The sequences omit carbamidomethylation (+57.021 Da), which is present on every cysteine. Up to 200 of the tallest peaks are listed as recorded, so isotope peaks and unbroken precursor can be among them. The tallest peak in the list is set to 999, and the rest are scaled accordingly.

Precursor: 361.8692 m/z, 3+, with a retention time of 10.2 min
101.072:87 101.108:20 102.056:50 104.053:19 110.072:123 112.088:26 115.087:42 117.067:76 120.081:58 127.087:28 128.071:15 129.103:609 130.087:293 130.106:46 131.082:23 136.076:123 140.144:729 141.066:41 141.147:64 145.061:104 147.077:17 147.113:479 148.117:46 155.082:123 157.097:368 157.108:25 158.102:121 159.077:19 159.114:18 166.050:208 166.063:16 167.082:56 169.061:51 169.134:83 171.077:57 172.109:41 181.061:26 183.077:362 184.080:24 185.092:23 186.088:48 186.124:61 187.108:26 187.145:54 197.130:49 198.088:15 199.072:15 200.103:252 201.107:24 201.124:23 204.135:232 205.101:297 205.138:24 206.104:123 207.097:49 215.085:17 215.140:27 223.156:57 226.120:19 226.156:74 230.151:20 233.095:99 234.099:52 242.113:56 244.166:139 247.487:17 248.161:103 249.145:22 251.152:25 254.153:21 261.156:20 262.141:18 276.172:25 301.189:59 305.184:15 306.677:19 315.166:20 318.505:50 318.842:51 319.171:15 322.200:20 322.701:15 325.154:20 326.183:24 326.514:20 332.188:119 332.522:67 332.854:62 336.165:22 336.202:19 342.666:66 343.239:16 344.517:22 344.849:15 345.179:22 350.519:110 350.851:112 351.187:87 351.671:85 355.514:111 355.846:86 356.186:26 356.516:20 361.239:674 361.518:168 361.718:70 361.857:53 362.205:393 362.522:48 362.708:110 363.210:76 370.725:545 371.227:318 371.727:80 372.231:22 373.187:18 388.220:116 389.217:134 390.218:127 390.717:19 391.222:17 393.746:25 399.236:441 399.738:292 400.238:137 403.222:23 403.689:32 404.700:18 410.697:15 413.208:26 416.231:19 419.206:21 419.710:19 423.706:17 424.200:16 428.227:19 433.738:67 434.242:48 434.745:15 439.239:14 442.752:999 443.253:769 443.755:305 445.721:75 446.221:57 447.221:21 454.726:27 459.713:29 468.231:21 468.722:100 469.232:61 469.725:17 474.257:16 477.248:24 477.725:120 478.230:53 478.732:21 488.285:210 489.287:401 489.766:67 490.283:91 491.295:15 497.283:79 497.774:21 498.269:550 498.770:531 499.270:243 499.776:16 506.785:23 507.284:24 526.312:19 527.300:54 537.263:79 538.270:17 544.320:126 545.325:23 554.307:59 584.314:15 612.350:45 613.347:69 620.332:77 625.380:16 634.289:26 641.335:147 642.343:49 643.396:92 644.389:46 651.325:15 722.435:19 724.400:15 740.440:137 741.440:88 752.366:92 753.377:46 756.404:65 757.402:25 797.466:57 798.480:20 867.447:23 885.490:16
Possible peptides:
  AQSGPVRSGPK	99%
Mods: none | Molecular formula: C45H78N16O15 | Calculated monoisotopic mass: 1082.5833 Da | Error: +2.3 ppm | Explained intensity: 46% | Organism: Homo sapiens | Precursor neutral mass: 1082.586 Da
Assigned peaks: 101.07: immonium Q, 101.11: immonium K, 112.09: immonium R-NH3, 129.10: y1-H2O, 130.09: y1-NH3, 130.11: y1-H2O iso1, 147.11: y1, 148.12: y1 iso1, 172.11: a2, 183.08: b2-NH3, 184.08: b2-NH3 iso1, 200.10: b2, 201.11: b2 iso1, 226.16: y2-H2O, 242.11: int SGP, 244.17: y2, 301.19: y3, 322.20: y6++, 322.70: y6++ iso1, 370.73: y7++, 371.23: y7++ iso1, 371.73: y7++ iso2, 372.23: y7++ iso3, 388.22: y4, 399.24: y8++, 399.74: y8++ iso1, 400.24: y8++ iso2, 442.75: y9++, 443.25: y9++ iso1, 443.76: y9++ iso2, 497.28: int PVRSG, 497.77: y10-H2O++, 498.27: y10-NH3++, 498.77: y10-NH3++ iso1, 499.27: y10-NH3++ iso2, 499.78: y10-NH3++ iso3, 506.79: y10++, 507.28: y10++ iso1, 526.31: y5-H2O, 527.30: y5-NH3, 544.32: y5, 545.33: y5 iso1, 625.38: y6-H2O, 643.40: y6, 722.44: y7-H2O, 740.44: y7, 741.44: y7 iso1, 797.47: y8

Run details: Sample from Homo sapiens. Sample details: method: Q Exactive, LC-MS/MS. Proteins were subjected to digestion with trypsin. For these spectra the fragmentation method was HCD.